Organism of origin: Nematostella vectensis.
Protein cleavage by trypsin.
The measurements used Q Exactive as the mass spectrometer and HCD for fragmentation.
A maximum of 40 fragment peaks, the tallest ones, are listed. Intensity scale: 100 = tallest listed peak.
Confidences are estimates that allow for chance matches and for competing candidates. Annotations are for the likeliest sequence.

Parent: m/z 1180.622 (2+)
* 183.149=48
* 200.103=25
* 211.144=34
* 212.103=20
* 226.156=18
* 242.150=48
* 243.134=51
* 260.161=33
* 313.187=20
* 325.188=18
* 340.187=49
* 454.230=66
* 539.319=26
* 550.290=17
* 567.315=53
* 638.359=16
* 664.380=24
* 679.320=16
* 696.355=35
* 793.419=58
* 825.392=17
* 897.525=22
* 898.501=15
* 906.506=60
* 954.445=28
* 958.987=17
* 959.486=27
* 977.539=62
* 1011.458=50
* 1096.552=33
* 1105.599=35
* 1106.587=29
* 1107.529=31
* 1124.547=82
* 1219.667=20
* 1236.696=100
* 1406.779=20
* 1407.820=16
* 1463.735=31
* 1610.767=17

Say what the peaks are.
1236.696 = y11+, 1124.547 = b10+, 454.230 = b4+, 567.315 = b5+, 243.134 = y2-NH3+, 1011.458 = b9+, 340.187 = b3+, 183.149 = a2+, 242.150 = y2-H2O+, 696.355 = b6+, 211.144 = b2+, 260.161 = y2+, 1096.552 = a10+, 1463.735 = b13+, 1107.529 = b10-NH3+, 954.445 = b8+, 959.486 = b17++ 13C, 539.319 = a5+, 200.103 = int(AQ), 664.380 = int(PKNPNL), 212.103 = int(NP), 313.187 = y3-H2O+, 1219.667 = y11-NH3+, 325.188 = int(PNL), 226.156 = int(PK), 825.392 = b7+, 958.987 = b17++, 550.290 = b5-NH3+

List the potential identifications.
1. PIENLEEEGLPKNPNLELAQL - 0.99

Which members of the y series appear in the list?
y2 and y11.

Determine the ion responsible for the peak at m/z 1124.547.
m/z 1124.547: b10+, the first 10 residues (PIENLEEEGL), charge 1+.

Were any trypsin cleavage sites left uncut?
Yes; the enzyme missed 1, after K12.

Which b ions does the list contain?
b2, b3, b4, b5, b6, b7, b8, b9, b10, b13 and b17.